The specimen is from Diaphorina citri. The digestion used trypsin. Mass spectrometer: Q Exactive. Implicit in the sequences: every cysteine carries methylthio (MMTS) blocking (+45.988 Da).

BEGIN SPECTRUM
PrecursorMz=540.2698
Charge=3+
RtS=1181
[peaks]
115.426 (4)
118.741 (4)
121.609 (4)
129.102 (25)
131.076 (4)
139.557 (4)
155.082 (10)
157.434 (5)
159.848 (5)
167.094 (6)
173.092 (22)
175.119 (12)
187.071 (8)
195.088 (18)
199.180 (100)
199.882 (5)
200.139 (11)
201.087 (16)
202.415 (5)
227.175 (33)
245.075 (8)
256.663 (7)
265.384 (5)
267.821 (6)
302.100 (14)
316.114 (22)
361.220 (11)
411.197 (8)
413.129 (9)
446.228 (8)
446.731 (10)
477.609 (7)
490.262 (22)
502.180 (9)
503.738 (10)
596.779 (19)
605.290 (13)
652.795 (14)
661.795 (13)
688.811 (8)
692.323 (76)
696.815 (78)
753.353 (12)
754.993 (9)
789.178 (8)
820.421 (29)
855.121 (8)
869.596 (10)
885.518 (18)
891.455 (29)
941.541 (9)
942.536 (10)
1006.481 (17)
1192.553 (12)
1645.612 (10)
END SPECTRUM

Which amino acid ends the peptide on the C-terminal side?
R = arginine.

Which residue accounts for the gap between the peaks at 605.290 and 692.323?
The separation is 87.033, consistent with serine (S) at residue mass 87.032.

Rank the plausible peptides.
LLAEDADAKSDEVSR (prob. 99%)

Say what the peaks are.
{"int AE-28": 173.092, "y1": 175.119, "int DA": 187.071, "a2": 199.180, "int AK": 200.139, "int AE": 201.087, "b2": 227.175, "int ED": 245.075, "int DAD": 302.100, "int AED": 316.114, "y3": 361.220, "y8^2": 446.228, "y4": 490.262, "y9^2": 503.738, "y11^2": 596.779, "y5": 605.290, "y6": 692.323, "y13^2": 696.815, "y14^2": 753.353, "y7": 820.421, "y8": 891.455, "y9": 1006.481, "y11": 1192.553}

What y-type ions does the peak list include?
y1, y3, y4, y5, y6, y7, y8, y9, y11, y13 and y14.

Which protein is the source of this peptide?
Tropomyosin-1 isoform X1 (LOC103507752, A0A1S4EA30), residues 153 to 167.

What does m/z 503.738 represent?
The peak at m/z 503.738 is y9^2: the last 9 residues (DAKSDEVSR), charge 2+.